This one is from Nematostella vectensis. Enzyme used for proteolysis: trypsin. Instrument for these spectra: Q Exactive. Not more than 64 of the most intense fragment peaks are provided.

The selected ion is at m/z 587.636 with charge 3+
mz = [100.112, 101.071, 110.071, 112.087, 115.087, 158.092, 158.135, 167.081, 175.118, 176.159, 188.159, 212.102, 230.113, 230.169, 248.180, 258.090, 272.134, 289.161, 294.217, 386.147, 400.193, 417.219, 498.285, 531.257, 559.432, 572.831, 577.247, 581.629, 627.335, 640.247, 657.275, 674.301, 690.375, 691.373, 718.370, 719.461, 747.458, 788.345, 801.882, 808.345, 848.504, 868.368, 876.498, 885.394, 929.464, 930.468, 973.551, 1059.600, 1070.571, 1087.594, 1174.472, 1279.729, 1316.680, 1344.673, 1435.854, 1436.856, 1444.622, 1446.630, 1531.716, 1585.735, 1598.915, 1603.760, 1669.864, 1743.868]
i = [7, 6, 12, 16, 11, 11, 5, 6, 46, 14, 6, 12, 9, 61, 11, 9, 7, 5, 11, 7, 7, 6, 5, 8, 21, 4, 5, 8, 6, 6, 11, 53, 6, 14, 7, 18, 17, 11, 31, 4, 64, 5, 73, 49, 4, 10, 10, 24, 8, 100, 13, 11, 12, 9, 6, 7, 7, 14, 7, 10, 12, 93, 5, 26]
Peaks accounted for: 175.118 (y1); 289.161 (y2); 417.219 (y3); 577.247 (y4); 674.301 (y5); 788.345 (y6); 885.394 (y7); 1174.472 (y9); 294.217 (b1²⁺); 747.458 (b2); 876.498 (b3); 973.551 (b4); 1087.594 (b5); 1344.673 (b7); 158.092 (y1-NH3); 272.134 (y2-NH3); 400.193 (y3-NH3); 657.275 (y5-NH3); 868.368 (y7-NH3); 1070.571 (b5-NH3); 559.432 (a1); 719.461 (a2); 848.504 (a3); 1059.600 (a5); 1316.680 (a7); 581.629 (parent-H2O³⁺); 212.102 (int(PN)); 258.090 (int(PC(cam))); 386.147 (int(PC(cam)Q)); 101.071 (imm. Q); 112.087 (imm. R-NH3); 230.169 (whole tag)
Top candidate: (tmt)-K(tmt)C(cam)EPNPC(cam)QNR, probability 99%
Modifications: a TMT 6/10/11-plex tag on the N-terminus, a TMT 6/10/11-plex tag on K1, carbamidomethylation on C2 and carbamidomethylation on C7 | Calculated mass: 1759.8864 Da | Intensity explained: 65% | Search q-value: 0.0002 | Neutral mass: 1759.886 Da